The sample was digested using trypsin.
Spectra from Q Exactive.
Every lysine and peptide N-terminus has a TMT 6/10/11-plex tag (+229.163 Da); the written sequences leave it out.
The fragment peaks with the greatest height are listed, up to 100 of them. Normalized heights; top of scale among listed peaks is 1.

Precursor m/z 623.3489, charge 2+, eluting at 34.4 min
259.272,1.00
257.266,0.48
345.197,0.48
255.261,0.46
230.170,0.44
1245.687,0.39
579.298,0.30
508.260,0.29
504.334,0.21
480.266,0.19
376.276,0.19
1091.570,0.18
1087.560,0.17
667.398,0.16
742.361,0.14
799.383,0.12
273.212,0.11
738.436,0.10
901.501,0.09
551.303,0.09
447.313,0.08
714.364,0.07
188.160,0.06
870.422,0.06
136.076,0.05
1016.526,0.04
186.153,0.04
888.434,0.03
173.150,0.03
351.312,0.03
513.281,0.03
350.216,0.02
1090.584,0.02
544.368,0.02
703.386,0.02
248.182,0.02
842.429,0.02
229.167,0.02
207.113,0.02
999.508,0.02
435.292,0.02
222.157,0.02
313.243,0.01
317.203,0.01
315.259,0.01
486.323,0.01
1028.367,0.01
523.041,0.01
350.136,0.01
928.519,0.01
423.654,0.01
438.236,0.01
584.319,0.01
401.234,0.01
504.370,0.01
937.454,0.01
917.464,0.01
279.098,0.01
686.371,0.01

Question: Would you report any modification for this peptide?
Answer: No reportable modification.

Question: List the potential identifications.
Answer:
* DYAYGAK 99%

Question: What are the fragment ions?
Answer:
* 376.276 = y(1)+ +K
* 447.313 = y(2)+ +A
* 504.334 = y(3)+ +G
* 667.398 = y(4)+ +Y
* 738.436 = y(5)+ +A
* 901.501 = y(6)+ +Y
* 345.197 = b(1)+ +D
* 508.260 = b(2)+ +Y
* 579.298 = b(3)+ +A
* 742.361 = b(4)+ +Y
* 799.383 = b(5)+ +G
* 870.422 = b(6)+ +A
* 486.323 = y(3)-H2O+
* 317.203 = a(1)+
* 480.266 = a(2)+
* 551.303 = a(3)+
* 714.364 = a(4)+
* 842.429 = a(6)+
* 1245.687 = precursor+
* 136.076 = imm Y
* 230.170 = intact tag

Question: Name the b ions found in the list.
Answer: b1, b2, b3, b4, b5 and b6.